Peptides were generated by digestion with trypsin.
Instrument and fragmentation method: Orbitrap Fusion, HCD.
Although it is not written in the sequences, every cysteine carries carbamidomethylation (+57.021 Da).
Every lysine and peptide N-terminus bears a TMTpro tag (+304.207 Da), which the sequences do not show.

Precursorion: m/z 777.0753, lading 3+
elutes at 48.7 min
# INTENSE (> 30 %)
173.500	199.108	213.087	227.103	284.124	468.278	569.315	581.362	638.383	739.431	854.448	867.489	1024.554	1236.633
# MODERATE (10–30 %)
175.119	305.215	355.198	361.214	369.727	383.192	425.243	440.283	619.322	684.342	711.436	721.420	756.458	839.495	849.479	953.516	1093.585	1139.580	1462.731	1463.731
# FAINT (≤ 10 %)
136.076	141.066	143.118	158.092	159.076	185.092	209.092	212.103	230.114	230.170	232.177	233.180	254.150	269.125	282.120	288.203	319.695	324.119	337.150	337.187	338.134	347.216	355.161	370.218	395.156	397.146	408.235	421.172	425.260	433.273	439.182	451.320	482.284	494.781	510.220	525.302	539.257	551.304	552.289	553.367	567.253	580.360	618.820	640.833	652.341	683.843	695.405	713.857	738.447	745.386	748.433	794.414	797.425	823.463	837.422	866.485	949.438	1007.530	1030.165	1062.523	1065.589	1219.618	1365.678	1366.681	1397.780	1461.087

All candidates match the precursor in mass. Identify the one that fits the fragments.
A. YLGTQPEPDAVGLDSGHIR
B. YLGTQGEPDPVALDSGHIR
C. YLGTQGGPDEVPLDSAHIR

A: YLGTQPEPDAVGLDSGHIR. A count of matched b and y ions gives 21 for A, 13 for B and 9 for C.

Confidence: 99%
Annotation: [(136.076, "immonium Y"), (141.066, "int. GT-H2O"), (158.092, "y1-NH3+"), (159.076, "int. GT"), (175.119, "y1+"), (185.092, "int. PD-CO"), (199.108, "int. PE-CO"), (209.092, "int. PE-H2O"), (212.103, "int. TQ-H2O"), (213.087, "int. PD"), (227.103, "int. PE"), (230.114, "int. TQ"), (282.120, "int. SGH"), (284.124, "int. PDA"), (288.203, "y2+"), (305.215, "intact tag"), (337.150, "int. QPE-H2O"), (355.161, "int. QPE"), (383.192, "int. PDAV"), (397.146, "int. DSGH"), (408.235, "y3-NH3+"), (425.260, "y3+"), (439.182, "int. PEPD"), (440.283, "a1+"), (468.278, "b1+"), (482.284, "y4+"), (510.220, "int. PEPDA"), (551.304, "y5-H2O+"), (552.289, "y5-NH3+"), (553.367, "a2+"), (569.315, "y5+"), (581.362, "b2+"), (618.820, "y12++"), (638.383, "b3+"), (684.342, "y6+"), (711.436, "a4+"), (721.420, "b4-H2O+"), (739.431, "b4+"), (797.425, "y7+"), (837.422, "y8-NH3+"), (839.495, "a5+"), (849.479, "b5-H2O+"), (854.448, "y8+"), (867.489, "b5+"), (953.516, "y9+"), (1007.530, "y10-NH3+"), (1024.554, "y10+"), (1065.589, "a7+"), (1093.585, "b7+"), (1139.580, "y11+"), (1236.633, "y12+"), (1365.678, "y13+"), (1366.681, "y13+ 13C"), (1462.731, "y14+"), (1463.731, "y14+ 13C")]